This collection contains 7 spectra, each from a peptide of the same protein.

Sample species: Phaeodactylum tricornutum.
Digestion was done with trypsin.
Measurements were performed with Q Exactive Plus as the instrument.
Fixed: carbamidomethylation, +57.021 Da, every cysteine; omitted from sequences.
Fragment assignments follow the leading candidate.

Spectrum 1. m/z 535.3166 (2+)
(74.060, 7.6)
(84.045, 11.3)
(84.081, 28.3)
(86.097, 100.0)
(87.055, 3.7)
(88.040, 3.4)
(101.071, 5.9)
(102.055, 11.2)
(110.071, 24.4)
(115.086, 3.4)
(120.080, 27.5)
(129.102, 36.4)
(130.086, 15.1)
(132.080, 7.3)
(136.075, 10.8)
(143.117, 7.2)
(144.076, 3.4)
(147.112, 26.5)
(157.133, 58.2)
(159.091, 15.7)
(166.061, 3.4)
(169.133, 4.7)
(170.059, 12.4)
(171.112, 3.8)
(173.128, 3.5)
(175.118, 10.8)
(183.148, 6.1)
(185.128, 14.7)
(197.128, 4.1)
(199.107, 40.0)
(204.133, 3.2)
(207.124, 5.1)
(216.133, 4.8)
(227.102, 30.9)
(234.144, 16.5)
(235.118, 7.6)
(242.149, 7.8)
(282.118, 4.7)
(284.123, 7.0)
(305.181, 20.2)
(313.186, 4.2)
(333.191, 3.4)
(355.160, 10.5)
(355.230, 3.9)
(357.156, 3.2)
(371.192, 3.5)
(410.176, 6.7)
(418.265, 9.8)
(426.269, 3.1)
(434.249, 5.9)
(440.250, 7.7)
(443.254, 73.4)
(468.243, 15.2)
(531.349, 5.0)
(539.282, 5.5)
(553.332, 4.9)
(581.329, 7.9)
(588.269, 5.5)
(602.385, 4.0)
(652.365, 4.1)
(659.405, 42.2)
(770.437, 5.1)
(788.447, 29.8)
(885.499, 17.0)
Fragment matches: y1 +K 147.112, y2 +S 234.144, y3 +A 305.181, y4 +I 418.265, y5 +L 531.349, y6 +A 602.385, y7 +G 659.405, y8 +E 788.447, y9 +P 885.499, y9++ 443.254, b2 +AL 185.128, b5 +PEG 468.243, b6 +A 539.282, b7 +L 652.365, y1-H2O 129.102, y1-NH3 130.086, y2-H2O 216.133, y8-H2O 770.437, y9-H2O++ 434.249, a2 157.133, a5 440.250, PE-CO internal 199.107, PE internal 227.102, GAL internal 242.149, PEG internal 284.123, PEGA internal 355.160, GALI internal 355.230, EGAL internal 371.192, PEGALI internal 581.329, E-H2O immonium 84.045, K-NH3 immonium 84.081, L/I immonium 86.097, E immonium 102.055
ID: ALPEGALIASK, probability 99%

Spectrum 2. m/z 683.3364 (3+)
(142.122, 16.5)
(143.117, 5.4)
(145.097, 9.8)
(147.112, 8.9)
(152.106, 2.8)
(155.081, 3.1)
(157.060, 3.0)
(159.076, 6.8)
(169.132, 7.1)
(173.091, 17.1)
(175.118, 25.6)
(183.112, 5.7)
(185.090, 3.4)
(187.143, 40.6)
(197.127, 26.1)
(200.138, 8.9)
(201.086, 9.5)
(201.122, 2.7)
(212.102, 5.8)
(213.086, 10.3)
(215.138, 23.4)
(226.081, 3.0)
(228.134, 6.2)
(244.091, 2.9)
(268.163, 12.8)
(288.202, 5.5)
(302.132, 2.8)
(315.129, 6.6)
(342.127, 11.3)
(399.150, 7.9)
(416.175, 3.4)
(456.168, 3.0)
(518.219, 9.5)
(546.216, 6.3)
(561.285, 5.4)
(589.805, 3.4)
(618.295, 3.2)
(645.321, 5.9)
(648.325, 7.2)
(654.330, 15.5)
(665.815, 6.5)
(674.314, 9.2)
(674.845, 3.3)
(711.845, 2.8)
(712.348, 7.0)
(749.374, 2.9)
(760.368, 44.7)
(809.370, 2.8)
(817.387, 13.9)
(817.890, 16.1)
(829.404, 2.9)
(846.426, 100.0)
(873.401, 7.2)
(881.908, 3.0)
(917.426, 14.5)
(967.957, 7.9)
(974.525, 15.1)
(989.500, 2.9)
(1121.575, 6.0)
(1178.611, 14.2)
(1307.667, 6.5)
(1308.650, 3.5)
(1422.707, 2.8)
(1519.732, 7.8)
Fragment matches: y1 +R 175.118, y5 561.285, y6 +S 648.325, y7 +T 749.374, y8 +P 846.426, y9 +K 974.525, y10 +F 1121.575, y11 +G 1178.611, y11++ 589.805, y12 +E 1307.667, y12++ 654.330, y13 +D 1422.707, y13++ 711.845, y14 +P 1519.732, y14++ 760.368, y15++ +N 817.387, y16++ +E 881.908, y17++ +A 917.426, y18++ +T 967.957, b2 +IT 215.138, y8-NH3 829.404, y12-H2O++ 645.321, y16-NH3++ 873.401, b2-H2O 197.127, b3-H2O 268.163, a2 187.143, TA-CO internal 145.097, TA-H2O internal 155.081, TA internal 173.091, SI-H2O internal 183.112, PD-CO internal 185.090, AE internal 201.086, SI internal 201.122, NP internal 212.102, PD internal 213.086, EN-H2O internal 226.081, EN internal 244.091, TAE internal 302.132, AEN internal 315.129, PDE internal 342.127, PDEG internal 399.150, TAEN internal 416.175, ENPD internal 456.168, PDEGF internal 546.216, PDEGFK internal 674.314, y15++ isotope 817.890
ID: ITAENPDEGFKPTSGSIER, probability 99%

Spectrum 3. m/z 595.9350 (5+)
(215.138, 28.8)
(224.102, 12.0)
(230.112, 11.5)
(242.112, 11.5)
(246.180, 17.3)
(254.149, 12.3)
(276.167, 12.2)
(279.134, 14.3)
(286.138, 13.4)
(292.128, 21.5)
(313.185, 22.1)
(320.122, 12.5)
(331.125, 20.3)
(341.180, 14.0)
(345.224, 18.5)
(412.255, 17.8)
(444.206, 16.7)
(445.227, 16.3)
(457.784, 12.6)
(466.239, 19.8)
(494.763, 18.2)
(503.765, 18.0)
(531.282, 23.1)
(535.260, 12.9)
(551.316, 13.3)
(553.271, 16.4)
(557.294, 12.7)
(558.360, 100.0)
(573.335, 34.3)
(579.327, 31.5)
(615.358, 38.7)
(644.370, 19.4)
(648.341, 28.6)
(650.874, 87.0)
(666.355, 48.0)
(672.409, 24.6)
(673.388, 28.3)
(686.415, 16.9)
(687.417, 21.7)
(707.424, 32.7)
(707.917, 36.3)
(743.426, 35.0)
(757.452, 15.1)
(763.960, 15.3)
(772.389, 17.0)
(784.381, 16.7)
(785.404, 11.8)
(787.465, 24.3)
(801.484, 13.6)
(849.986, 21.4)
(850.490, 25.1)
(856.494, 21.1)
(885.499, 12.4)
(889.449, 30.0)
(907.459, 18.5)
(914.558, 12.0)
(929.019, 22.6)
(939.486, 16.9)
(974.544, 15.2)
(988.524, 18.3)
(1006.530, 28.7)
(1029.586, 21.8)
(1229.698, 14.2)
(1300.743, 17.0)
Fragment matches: y2 +VK 246.180, y5 +PSK 558.360, y6 +D 673.388, y7 +K 801.484, y8 +L 914.558, y8++ 457.784, y9 +D 1029.586, y11 +SL 1229.698, y11++ 615.358, y12 +A 1300.743, y12++ 650.874, y13++ +L 707.424, y14++ +L 763.960, y16++ +GD 849.986, y17++ +A 885.499, y18++ +S 929.019, b2 +IT 215.138, b4 +HN 466.239, b5 +L 579.327, b6 +S 666.355, b9 +PGS 907.459, b10 +V 1006.530, b10++ 503.765, b6-H2O 648.341, b9-H2O 889.449, b9-H2O++ 445.227, b10-H2O 988.524, b10-H2O++ 494.763, SPG-H2O internal 224.102, SPG internal 242.112, GDL internal 286.138, PSK internal 313.185, SAGD internal 331.125, KDP internal 341.180, PSKV internal 412.255, y16++ isotope 850.490
ID: ITHNLSPGSVISAGDLLASLDLKDPSKVK, probability 99%

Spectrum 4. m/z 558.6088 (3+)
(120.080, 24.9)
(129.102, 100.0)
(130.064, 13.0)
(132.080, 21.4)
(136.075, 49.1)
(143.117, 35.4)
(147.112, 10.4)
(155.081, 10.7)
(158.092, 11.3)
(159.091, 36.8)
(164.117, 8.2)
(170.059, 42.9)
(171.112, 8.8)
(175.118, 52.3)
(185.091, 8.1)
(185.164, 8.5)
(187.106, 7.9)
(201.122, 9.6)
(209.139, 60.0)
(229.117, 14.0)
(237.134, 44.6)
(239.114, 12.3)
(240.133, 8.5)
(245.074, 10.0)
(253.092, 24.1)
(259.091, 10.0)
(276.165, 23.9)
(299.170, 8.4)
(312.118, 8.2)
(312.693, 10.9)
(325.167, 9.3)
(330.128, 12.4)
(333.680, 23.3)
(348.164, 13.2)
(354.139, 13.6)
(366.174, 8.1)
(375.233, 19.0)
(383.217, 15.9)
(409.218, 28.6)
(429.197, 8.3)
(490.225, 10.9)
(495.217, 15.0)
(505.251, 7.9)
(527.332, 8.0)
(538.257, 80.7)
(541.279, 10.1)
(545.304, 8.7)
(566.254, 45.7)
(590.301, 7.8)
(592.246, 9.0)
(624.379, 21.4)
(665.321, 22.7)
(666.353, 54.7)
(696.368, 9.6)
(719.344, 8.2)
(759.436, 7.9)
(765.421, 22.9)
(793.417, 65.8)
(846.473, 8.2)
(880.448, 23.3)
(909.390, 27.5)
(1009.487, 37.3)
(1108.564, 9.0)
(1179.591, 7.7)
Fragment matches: y1 +R 175.118, y3 +SF 409.218, y4 +E 538.257, y5 +K 666.353, y5++ 333.680, y6 +V 765.421, y6++ 383.217, y7 +D 880.448, y8 +E 1009.487, y8++ 505.251, y9 +V 1108.564, y10 +A 1179.591, y10++ 590.301, y12++ +EE 719.344, b2 +HV 237.134, b3 +E 366.174, b4 +E 495.217, b5 +A 566.254, b6 +V 665.321, b8 +ED 909.390, y1-NH3 158.092, y5-NH3++ 325.167, b3-H2O 348.164, a2 209.139, AV-CO internal 143.117, AV internal 171.112, VE-CO internal 201.122, VE internal 229.117, ED internal 245.074, EE internal 259.091, EEA-H2O internal 312.118, EEA internal 330.128, VEEA internal 429.197, F immonium 120.080
ID: HVEEAVEDVKESFR, probability 99%

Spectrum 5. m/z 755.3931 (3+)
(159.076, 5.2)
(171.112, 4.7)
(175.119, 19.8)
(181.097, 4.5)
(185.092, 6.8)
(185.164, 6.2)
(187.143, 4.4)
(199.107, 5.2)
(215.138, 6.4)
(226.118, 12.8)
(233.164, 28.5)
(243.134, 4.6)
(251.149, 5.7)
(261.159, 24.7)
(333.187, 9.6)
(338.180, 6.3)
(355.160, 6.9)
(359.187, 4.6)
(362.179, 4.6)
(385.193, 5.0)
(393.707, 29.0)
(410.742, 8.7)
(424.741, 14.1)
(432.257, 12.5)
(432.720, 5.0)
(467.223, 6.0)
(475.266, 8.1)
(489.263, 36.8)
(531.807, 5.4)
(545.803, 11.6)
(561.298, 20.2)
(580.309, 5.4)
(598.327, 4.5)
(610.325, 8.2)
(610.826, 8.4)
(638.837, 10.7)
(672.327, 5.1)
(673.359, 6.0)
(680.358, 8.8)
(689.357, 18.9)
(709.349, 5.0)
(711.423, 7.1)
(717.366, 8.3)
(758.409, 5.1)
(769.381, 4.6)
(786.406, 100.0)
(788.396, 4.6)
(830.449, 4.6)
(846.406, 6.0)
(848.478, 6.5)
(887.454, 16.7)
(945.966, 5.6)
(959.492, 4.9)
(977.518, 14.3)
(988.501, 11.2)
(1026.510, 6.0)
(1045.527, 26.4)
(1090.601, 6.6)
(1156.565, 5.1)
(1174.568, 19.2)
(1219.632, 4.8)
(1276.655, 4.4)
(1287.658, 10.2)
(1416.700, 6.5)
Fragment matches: y1 +R 175.119, y3 +SA 333.187, y4 +V 432.257, y5 +E 561.298, y6 +Q 689.357, y7 +P 786.406, y7++ 393.707, y8 +T 887.454, y9 +T 988.501, y10 +G 1045.527, y11 +E 1174.568, y12 +L 1287.658, y13 +E 1416.700, y17++ 945.966, b2 +IF 261.159, b5 +LHS 598.327, b6 +L 711.423, b7 +H 848.478, b7++ 424.741, b8 +E 977.518, b8++ 489.263, b9 +L 1090.601, b9++ 545.803, b10 +E 1219.632, b10++ 610.325, b11 +G 1276.655, b11++ 638.837, y6-NH3 672.327, y7-NH3 769.381, y7-NH3++ 385.193, y11-H2O 1156.565, b12-H2O++ 680.358, a2 233.164, GT internal 159.076, TP-CO internal 171.112, TP-H2O internal 181.097, TP internal 199.107, EL-CO internal 215.138, PQ internal 226.118, EL internal 243.134, LH internal 251.149, LHS internal 338.180, PQE internal 355.160, SLHE internal 467.223, b10++ isotope 610.826
ID: IFLHSLHELEGTTPQEVSAR, probability 99%

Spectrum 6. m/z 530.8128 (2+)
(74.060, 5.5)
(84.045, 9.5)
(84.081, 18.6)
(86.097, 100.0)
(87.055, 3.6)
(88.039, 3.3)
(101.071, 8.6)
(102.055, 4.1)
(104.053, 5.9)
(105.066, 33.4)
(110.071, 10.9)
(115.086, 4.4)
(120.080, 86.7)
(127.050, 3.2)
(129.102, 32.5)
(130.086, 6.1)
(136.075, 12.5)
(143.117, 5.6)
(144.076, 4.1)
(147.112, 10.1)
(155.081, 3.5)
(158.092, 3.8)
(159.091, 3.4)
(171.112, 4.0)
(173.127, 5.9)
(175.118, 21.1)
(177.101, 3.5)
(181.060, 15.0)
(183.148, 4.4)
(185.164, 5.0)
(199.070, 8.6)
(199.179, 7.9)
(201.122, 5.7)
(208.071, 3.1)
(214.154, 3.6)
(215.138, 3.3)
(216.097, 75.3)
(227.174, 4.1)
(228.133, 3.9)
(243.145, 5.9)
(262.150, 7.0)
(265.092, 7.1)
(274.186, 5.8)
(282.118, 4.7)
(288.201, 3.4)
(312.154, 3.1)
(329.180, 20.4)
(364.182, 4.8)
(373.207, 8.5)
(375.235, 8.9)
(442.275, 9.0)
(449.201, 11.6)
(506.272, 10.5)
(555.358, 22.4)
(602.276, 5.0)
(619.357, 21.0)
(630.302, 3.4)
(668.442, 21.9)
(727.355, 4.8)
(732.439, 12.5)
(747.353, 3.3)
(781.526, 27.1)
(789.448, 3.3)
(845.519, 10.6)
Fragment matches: y1 +R 175.118, y2 +L 288.201, y4 +AM(ox) 506.272, y5 +L 619.357, y6 +I 732.439, y7 +L 845.519, b2 +SQ 216.097, b3 +L 329.180, y1-NH3 158.092, y4-CH4SO 442.275, y5-CH4SO 555.358, y6-CH4SO 668.442, y7-CH4SO 781.526, b2-NH3 199.070, b3-NH3 312.154, Q-NH3 immonium 84.045, L/I immonium 86.097, Q immonium 101.071, M immonium 104.053
ID: SQLILAM(ox)LR, probability 99%

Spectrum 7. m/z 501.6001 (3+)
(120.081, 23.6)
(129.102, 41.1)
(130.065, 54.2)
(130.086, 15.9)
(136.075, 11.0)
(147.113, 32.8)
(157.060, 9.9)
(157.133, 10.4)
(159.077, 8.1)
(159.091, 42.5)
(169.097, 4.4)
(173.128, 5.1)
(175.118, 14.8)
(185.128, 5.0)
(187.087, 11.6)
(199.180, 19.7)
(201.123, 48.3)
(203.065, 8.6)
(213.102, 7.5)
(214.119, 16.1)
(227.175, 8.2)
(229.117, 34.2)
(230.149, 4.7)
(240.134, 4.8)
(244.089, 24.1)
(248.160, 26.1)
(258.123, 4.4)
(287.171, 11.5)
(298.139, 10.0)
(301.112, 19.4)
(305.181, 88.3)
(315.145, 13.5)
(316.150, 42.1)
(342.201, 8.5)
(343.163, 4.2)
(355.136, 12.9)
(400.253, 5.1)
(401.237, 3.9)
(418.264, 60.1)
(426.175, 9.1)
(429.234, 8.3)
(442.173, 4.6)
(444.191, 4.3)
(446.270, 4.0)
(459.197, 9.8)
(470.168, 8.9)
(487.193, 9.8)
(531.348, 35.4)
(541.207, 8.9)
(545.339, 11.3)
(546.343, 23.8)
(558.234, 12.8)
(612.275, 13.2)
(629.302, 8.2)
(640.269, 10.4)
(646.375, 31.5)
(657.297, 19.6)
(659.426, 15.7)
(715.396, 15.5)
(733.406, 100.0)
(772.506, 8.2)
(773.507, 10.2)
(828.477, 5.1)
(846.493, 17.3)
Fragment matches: y1 +K 147.113, y2 +T 248.160, y3 +G 305.181, y4 +I 418.264, y5 +I 531.348, y6 +D 646.375, y7 +S 733.406, y8 +L 846.493, b2 +VN 214.119, b3 +E 343.163, b6 +GWA 657.297, y1-H2O 129.102, y1-NH3 130.086, y2-H2O 230.149, y3-H2O 287.171, y4-H2O 400.253, y4-NH3 401.237, y4-NH3++ 201.123, y7-H2O 715.396, y8-H2O 828.477, b6-NH3 640.269, a6 629.302, AL-CO internal 157.133, GT internal 159.077, AL internal 185.128, II-CO internal 199.180, SD internal 203.065, II internal 227.175, DI internal 229.117, WA internal 258.123, LSD-H2O internal 298.139, NEG internal 301.112, GWA internal 315.145, LSD internal 316.150, DII internal 342.201, LSDI internal 429.234, NEGW internal 487.193, W immonium 159.091
ID: VNEGWALSDIIGTK, probability 99%

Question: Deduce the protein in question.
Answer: Acetyl-coa carboxylase (ACC1, B7G7S4).